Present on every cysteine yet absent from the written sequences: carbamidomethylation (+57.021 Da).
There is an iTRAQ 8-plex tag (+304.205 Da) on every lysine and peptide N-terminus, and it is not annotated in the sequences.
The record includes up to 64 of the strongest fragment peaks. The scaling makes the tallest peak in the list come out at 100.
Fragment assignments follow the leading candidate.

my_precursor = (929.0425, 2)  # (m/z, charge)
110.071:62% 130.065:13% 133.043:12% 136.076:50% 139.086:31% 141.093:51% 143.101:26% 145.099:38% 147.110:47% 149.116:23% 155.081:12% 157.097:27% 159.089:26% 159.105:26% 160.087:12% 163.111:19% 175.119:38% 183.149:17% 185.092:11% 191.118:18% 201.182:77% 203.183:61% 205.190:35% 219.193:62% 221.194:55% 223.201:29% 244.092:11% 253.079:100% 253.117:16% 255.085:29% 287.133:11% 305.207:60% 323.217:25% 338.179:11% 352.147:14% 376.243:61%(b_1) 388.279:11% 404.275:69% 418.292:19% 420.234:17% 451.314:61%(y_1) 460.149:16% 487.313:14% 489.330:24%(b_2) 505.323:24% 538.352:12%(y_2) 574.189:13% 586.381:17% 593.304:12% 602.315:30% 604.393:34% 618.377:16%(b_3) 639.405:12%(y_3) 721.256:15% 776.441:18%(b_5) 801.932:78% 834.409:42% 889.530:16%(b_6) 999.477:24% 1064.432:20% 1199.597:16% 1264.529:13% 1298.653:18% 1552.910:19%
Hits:
1) ALESAITEVTSK | 0.90
Mods: only the fixed ones | Mass error: -0.6 ppm | Share of listed intensity explained: 12% | Bond coverage: 8 of 11 | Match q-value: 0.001 | Residues whose order the peaks leave open: S4-A5, T7-V9

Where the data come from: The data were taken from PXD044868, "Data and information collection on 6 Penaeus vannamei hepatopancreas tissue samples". This one is from Penaeus vannamei. Conditions of this sample: material: hepatopancreas; treatment: white spot syndrome virus infection; time: 12 h post infection. Digestion was done with trypsin. Instrument = Q Exactive HF.